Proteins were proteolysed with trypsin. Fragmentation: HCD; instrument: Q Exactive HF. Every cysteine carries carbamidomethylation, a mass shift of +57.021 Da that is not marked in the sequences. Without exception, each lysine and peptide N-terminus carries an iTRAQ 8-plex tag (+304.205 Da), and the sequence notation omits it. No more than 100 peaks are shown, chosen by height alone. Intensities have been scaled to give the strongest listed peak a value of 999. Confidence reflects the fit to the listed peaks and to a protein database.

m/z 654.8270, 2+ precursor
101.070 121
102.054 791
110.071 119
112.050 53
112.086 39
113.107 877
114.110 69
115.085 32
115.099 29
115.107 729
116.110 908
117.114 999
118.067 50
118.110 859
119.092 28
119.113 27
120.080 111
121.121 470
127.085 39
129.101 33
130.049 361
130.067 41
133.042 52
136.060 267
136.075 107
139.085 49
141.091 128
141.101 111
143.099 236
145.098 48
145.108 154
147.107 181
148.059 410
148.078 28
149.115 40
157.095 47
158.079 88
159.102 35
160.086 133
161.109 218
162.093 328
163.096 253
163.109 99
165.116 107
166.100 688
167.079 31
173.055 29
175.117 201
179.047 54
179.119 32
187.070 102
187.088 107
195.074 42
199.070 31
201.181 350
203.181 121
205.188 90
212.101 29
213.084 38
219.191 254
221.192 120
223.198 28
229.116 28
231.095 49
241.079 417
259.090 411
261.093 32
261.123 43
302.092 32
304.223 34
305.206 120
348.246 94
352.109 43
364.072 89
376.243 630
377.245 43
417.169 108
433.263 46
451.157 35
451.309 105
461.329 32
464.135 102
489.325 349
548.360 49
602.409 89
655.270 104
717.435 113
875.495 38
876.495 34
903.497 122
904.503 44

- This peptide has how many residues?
  Residue count: 9.

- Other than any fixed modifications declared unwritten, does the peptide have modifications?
  No, nothing to report.

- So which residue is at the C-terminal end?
  Glutamate (E)

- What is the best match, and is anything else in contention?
  1. AILDGEEEE, probability 99%

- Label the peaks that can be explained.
  imm. E at 102.054 | reporter at 113.107 | reporter at 114.110 | reporter at 115.107 | reporter at 116.110 | reporter at 117.114 | reporter at 118.110 | reporter at 119.113 | reporter at 121.121 | y1-H2O at 130.049 | y1 at 148.059 | y2-H2O at 259.090 | internal DGE at 302.092 | intact tag at 305.206 | a1 at 348.246 | b1 at 376.243 | b1 iso1 at 377.245 | a2 at 461.329 | b2 at 489.325 | b3 at 602.409 | b4 at 717.435 | a6 at 875.495 | a6 iso1 at 876.495 | b6 at 903.497 | b6 iso1 at 904.503

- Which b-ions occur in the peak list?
  b1, b2, b3, b4 and b6.

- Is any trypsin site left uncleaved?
  No site was missed.